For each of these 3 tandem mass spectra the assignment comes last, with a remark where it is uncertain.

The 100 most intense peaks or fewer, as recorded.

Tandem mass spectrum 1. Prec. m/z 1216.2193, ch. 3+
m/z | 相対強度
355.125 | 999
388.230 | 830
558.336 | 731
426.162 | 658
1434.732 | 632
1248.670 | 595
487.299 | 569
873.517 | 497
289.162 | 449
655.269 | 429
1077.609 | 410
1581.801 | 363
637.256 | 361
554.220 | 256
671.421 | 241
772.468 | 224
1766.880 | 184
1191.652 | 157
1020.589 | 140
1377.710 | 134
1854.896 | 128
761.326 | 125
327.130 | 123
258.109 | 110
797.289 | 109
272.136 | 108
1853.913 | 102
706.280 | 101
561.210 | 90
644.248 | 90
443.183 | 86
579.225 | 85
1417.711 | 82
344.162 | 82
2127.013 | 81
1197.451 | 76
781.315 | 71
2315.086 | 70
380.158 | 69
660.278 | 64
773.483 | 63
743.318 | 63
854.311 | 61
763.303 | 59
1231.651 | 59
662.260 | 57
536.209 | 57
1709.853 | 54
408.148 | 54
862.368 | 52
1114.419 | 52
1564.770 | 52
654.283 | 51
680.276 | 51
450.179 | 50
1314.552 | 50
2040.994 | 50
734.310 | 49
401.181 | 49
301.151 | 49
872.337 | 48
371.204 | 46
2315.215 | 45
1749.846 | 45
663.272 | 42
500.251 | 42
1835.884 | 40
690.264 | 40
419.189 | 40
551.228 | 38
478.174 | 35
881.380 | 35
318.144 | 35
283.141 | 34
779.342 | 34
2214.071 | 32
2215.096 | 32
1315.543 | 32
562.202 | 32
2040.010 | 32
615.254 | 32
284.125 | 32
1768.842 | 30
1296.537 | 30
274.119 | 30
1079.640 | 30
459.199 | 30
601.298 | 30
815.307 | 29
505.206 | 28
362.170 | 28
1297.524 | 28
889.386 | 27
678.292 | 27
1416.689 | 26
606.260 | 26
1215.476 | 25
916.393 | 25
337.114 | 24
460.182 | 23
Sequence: AN[Ammonia-loss]GEAQTC[Carbamidomethyl]GPYTVTSSWSGQFGEGNGFTTLAVVNR [0.70]
Peak assignments: y2 (289.162); y3 (388.230); y4 (487.299); y5 (558.336); y6 (671.421); y7 (772.468); y8 (873.517); y9 (1020.589); y10 (1077.609); y11 (1191.652); y12 (1248.670); y13 (1377.710); y14 (1434.732); y15 (1581.801); y16 (1709.853); y17 (1766.880); y18 (1853.913); y19 (2040.010); y20 (2127.013); y21 (2214.071); y22 (2315.086); y27^2 (1416.689); b4 (355.125); b5 (426.162); b6 (554.220); b7 (655.269); b8 (815.307); y2-NH3 (272.136); y3-NH3 (371.204); y12-NH3 (1231.651); y14-NH3 (1417.711); y15-NH3 (1564.770); y17-NH3 (1749.846); b4-H2O (337.114); b5-H2O (408.148); b6-H2O (536.209); b7-H2O (637.256); b8-H2O (797.289); b9-H2O (854.311); b11-H2O (1114.419); b13-H2O (1314.552); a4 (327.130); internal-GEA (258.109); internal-SW (274.119); internal-AQT-H2O (283.141); internal-AQT (301.151); internal-GPY (318.144); internal-PYT-H2O (344.162); internal-PYT (362.170); internal-WSGQ (459.199); internal-C[Carbamidomethyl]GPY (478.174)

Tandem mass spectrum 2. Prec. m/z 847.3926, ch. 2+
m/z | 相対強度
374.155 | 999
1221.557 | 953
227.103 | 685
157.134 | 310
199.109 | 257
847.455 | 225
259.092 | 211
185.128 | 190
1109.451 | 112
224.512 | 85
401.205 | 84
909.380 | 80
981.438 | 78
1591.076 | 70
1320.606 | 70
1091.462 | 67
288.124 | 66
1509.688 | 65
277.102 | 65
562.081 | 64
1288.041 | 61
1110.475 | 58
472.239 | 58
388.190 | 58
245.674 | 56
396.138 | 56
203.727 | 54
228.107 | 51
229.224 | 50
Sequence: AITDAIEAGELDVPEE and a sodium ion in place of a proton (+21.982 Da), position not fixed by the fragments [0.90]
Peak assignments: y2 (277.102); y3 (374.155); y8 (909.380); y10 (1109.451); b2 (185.128); b4 (401.205); b5 (472.239); b12 (1221.557); y2-H2O (259.092); a2 (157.134); internal-PE-CO (199.109); internal-PE (227.103); internal-PE isotope (228.107)

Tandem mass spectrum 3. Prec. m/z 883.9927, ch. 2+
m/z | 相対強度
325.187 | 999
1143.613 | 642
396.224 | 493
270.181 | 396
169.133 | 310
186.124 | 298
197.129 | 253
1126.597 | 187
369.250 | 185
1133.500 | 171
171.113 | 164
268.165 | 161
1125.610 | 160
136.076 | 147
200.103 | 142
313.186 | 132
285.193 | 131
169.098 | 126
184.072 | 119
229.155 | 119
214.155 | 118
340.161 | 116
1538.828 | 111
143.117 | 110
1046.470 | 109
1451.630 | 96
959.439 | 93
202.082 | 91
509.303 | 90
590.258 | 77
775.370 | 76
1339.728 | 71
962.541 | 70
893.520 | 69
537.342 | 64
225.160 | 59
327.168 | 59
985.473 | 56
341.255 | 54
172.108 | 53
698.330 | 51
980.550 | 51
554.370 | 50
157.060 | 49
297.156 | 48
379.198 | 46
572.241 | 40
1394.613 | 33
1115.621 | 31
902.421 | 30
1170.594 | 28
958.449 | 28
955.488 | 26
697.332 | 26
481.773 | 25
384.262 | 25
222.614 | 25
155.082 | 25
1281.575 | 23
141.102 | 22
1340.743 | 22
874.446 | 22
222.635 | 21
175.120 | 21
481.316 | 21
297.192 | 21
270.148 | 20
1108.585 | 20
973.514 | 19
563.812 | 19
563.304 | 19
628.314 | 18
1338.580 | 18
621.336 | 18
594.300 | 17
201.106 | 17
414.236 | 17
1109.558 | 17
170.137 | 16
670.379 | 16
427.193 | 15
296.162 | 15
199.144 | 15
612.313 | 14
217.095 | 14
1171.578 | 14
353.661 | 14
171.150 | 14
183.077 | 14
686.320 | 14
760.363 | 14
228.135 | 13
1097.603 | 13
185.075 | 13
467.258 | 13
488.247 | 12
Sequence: AVVVK[Carbamidomethyl]PNQSYPVQALP [0.90]
Mods: carbamidomethylation on K5; Monoisotopic mass: 1765.9727 Da; Precursor mass error: -1.0 ppm
Peak assignments: y2 (229.155); b2 (171.113); b3 (270.181); b4 (369.250); b5 (554.370); b8 (893.520); b9 (980.550); b10 (1143.613); b12 (1339.728); b12^2 (670.379); b14 (1538.828); b5-NH3 (537.342); b9-H2O (962.541); b9-H2O^2 (481.773); b10-H2O (1125.610); b10-NH3 (1126.597); b10-H2O^2 (563.304); a2 (143.117); a4 (341.255); a10 (1115.621); internal-QAL (313.186); internal-PVQ (325.187); internal-PNQ (340.161); internal-VVK[Carbamidomethyl] (384.262); internal-PVQA (396.224); internal-PNQS (427.193); internal-VVK[Carbamidomethyl]P (481.316); internal-YPVQ (488.247); internal-PNQSY (590.258); imm Y (136.076)

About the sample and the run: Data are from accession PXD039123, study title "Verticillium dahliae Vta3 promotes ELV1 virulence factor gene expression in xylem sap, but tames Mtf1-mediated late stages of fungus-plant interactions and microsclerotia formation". The sample is from Verticillium dahliae JR2. Digestion enzyme: trypsin. Recorded on Q Exactive HF. Fragment m/z values are singly charged equivalents where a charge could be assigned, and as recorded otherwise.